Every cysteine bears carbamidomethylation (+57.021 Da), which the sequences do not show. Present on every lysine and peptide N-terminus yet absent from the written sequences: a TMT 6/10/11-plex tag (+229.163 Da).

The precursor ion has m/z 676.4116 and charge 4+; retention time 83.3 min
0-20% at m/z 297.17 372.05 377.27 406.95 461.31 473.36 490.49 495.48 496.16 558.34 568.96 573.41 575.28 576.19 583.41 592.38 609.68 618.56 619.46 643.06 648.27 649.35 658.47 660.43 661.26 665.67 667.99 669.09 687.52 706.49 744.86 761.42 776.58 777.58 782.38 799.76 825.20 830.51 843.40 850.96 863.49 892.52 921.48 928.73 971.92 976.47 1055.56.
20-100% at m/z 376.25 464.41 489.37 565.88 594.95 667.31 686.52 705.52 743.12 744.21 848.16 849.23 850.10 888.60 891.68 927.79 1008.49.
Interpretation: ELTSTCSPIISKPKPK [near certain]
PTMs: only the fixed ones
Elemental formula: C110[13C]16H216N24[15N]4O33S
Error: -1.9 ppm
Matched intensity: 50%
Backbone bonds with an ion: 14 of 15
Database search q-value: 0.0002
Source protein: Heat shock 70 kDa protein 4 (HSPA4, P34932)
Protein positions: 774-789
Taxon: Homo sapiens
Neutral mass: 2701.617 Da
Stretches of unproven order: L2-T3
Fragment annotation: y9++ at 848.16; y9+++ at 565.88; y10++ at 891.68; y7++ at 743.12; y6++ at 686.52; y4++ at 464.41; b12++ at 888.60; y10+++ at 594.95; y1 at 376.25; b7 at 1008.49; y4 at 927.79; y11+++ at 648.27; y8++ at 799.76; y2 at 473.36; y5++ at 643.06; y15+++ at 782.38; b4 at 660.43; y3 at 830.51; b5 at 761.42; y11++ at 971.92; b3 at 573.41; b6 at 921.48; y4 iso1 at 928.73; b6++ at 461.31

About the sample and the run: The sample comes from Homo sapiens. Digestion was done with trypsin. Spectra were recorded on Orbitrap Fusion Lumos using CID fragmentation. Low-resolution MS/MS; allow 0.5 m/z on fragment masses.